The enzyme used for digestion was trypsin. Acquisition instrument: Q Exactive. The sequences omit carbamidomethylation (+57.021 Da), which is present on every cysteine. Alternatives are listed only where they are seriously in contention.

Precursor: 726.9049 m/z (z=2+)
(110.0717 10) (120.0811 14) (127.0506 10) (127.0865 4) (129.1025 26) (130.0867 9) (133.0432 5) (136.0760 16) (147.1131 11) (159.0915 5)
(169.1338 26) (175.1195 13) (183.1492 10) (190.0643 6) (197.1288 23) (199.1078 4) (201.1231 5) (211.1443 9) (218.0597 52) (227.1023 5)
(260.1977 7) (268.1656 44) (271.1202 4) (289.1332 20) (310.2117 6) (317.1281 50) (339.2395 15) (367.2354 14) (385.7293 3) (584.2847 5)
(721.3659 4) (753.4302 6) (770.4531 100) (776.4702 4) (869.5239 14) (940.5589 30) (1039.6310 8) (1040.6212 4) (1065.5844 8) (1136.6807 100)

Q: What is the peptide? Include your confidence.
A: CGVPVAVPALTVNR
Assignment confidence: firm

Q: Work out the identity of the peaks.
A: 133.0432 a1, 169.1338 VP-CO internal, 175.1195 y1, 190.0643 a2, 197.1288 VP internal, 201.1231 TV internal, 218.0597 b2, 268.1656 PVA internal, 289.1332 a3, 317.1281 b3, 367.2354 VPVA internal, 385.7293 y7 2+, 584.2847 b6, 753.4302 y7-NH3, 770.4531 y7, 869.5239 y8, 940.5589 y9, 1039.6310 y10, 1065.5844 b11, 1136.6807 y11

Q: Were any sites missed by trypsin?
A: Count: 0.

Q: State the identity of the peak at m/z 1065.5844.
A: The signal at m/z 1065.5844 is annotated b11: the first 11 residues (CGVPVAVPALT), charge 1+.

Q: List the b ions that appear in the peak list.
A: b2, b3, b6 and b11.